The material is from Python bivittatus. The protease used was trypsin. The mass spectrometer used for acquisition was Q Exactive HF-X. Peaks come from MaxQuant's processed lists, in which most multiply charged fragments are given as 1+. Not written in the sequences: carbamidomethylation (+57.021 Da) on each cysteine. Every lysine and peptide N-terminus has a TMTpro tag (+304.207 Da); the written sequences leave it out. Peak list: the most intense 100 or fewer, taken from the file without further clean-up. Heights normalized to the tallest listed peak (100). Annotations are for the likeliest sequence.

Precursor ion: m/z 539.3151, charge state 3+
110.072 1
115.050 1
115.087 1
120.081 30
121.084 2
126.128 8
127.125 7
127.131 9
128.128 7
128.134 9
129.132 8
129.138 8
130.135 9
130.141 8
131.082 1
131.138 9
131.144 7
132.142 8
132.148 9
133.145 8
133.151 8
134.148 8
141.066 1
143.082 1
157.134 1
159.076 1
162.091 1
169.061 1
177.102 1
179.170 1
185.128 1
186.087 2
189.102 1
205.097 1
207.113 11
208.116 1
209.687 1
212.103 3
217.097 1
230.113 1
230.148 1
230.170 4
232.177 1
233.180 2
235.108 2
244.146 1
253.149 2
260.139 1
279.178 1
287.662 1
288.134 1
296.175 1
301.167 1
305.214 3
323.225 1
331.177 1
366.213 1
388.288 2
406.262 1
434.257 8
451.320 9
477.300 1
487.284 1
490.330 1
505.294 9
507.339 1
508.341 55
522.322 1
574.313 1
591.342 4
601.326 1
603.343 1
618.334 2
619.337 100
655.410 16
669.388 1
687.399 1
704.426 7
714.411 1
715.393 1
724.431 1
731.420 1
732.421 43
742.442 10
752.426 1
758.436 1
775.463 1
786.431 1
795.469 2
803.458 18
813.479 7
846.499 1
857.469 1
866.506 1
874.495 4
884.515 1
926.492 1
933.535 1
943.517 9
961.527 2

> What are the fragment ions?
y1 451.32, y2 508.34, y3 655.41, y4 742.44, y5 813.48, y6 884.52, b1 434.26, b2 505.29, b3 619.34, b4 732.42, b5 803.46, b6 874.50, b7 961.53, y2-H2O 490.33, y4-H2O 724.43, y5-H2O 795.47, y6-H2O 866.51, b2-H2O 487.28, b3-H2O 601.33, b4-H2O 714.41, b4-NH3 715.39, b5-NH3 786.43, b6-NH3 857.47, b7-H2O 943.52, a1 406.26, a2 477.30, a3 591.34, a4 704.43, a5 775.46, a6 846.50, a7 933.54, int AA-CO 115.09, int AS-CO 131.08, int AS-H2O 141.07, int AA 143.08, int LA-CO 157.13, int AS 159.08, int FG-CO 177.10, int LA 185.13, int AN 186.09, int FG 205.10, int SF-CO 207.11, int AAS-H2O 212.10, int SF-H2O 217.10, int AAS 230.11, int SF 235.11, F immonium 120.08, whole tag 305.21, reporter 126.13, reporter 127.13, reporter 127.13, reporter 128.13, reporter 128.13, reporter 129.13, reporter 129.14, reporter 130.14, reporter 130.14, reporter 131.14, reporter 131.14, reporter 132.14, reporter 132.15, reporter 133.15, reporter 133.15, reporter 134.15, F immonium iso1 121.08, int SF-CO iso1 208.12

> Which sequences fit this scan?
#1 EANLAASFGK 0.99

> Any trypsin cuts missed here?
Missed sites: 0.

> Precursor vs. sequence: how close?
The computed m/z is 539.3148; the error is therefore +0.5 ppm.

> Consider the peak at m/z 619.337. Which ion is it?
That peak, m/z 619.337, is b3: the first 3 residues (EAN), charge 1+.

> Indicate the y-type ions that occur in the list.
y1, y2, y3, y4, y5 and y6.